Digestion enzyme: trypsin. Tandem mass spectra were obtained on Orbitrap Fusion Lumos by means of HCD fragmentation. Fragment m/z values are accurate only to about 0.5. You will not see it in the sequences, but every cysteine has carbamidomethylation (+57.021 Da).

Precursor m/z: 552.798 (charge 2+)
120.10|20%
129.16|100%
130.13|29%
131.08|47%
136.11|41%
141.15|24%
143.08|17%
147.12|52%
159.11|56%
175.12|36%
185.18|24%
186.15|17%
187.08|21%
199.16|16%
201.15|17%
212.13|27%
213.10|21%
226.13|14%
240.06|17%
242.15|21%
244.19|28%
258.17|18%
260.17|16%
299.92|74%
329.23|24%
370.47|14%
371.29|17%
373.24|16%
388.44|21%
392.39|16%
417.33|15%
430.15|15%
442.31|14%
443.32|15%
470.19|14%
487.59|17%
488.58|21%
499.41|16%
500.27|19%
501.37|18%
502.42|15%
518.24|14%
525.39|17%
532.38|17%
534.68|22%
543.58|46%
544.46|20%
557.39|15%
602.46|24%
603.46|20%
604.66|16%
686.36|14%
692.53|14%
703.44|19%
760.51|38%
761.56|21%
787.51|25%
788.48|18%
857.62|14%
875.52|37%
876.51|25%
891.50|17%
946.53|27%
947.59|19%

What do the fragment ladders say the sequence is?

The precursor at m/z 552.798 with charge 2+ has a neutral mass of 1103.581 Da.

Take water plus a proton (19.018) as the start and read the y series from the C-terminus:
y1 147.12: +128.10 = K/Q
y2 260.17: +113.05 = L/I
y4 501.37: +241.20 = tentatively K/Q + L/I, order unknown
y5 602.46: +101.09 = T
y6 703.44: +100.98 = T
y7 760.51: +57.07 = G
y8 875.52: +115.01 = D
y9 946.53: +71.01 = A
Last y ion to whole peptide (MH+): 158.06 = tentatively A + S, or G + T, order unknown

That gives [158.06 Da]ADGTT[241.20 Da]L(K/Q); these steps do not settle the rest. Leu and Ile weigh the same, so both are written L.

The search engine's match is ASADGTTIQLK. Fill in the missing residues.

The gap of 158.06 is AS, calculated 158.069.
The gap of 241.20 is IQ, calculated 241.143.
Calculated mass 1103.582 Da; observed 1103.581 Da.

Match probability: 0.99
Fragment ions: 147.12 -> y1 | 260.17 -> y2 | 501.37 -> y4 | 602.46 -> y5 | 703.44 -> y6 | 760.51 -> y7 | 875.52 -> y8 | 946.53 -> y9 | 159.11 -> b2 | 129.16 -> y1-H2O | 371.29 -> y3-NH3 | 141.15 -> b2-H2O | 212.13 -> b3-H2O | 131.08 -> a2 | 543.58 -> precursor-H2O 2+ | 761.56 -> y7 isotope | 876.51 -> y8 isotope | 947.59 -> y9 isotope